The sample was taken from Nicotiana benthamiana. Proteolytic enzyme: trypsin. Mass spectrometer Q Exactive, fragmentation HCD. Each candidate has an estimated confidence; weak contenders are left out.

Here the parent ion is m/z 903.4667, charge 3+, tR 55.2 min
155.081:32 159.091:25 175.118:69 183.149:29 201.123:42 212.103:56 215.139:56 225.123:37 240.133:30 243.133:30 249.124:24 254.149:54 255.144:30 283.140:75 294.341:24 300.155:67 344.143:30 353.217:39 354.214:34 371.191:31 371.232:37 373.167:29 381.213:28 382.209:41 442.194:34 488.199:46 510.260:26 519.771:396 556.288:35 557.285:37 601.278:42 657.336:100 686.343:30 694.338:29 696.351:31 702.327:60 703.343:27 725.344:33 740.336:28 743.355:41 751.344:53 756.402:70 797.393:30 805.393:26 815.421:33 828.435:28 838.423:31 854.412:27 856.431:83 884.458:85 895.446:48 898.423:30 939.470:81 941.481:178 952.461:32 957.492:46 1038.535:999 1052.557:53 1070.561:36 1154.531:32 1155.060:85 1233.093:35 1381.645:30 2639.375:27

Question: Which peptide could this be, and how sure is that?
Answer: AALDSIDGITIGSLDDIPGGAVTSFFR [99%]

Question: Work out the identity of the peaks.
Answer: 175.118 [y1], 556.288 [y4], 657.336 [y5], 756.402 [y6], 884.458 [y8], 941.481 [y9], 1038.535 [y10], 519.771 [y10++], 371.191 [b4], 686.343 [b7], 743.355 [b8], 856.431 [b9], 957.492 [b10], 1070.561 [b11], 725.344 [b8-H2O], 838.423 [b9-H2O], 939.470 [b10-H2O], 1052.557 [b11-H2O], 155.081 [internal PG], 201.123 [internal SI], 212.103 [internal PGG], 215.139 [internal IT], 283.140 [internal PGGA], 300.155 [internal ALD], 344.143 [internal LDD], 382.209 [internal PGGAV]

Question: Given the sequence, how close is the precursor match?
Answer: The computed m/z is 903.4641; the error is therefore +2.9 ppm.

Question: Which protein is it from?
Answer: Protein LOW PSII ACCUMULATION 3, chloroplastic (LOC104216462, A0A1U7VEL9, Nicotiana sylvestris), residues 160 to 186; the same sequence is also encoded elsewhere (other genes: 2).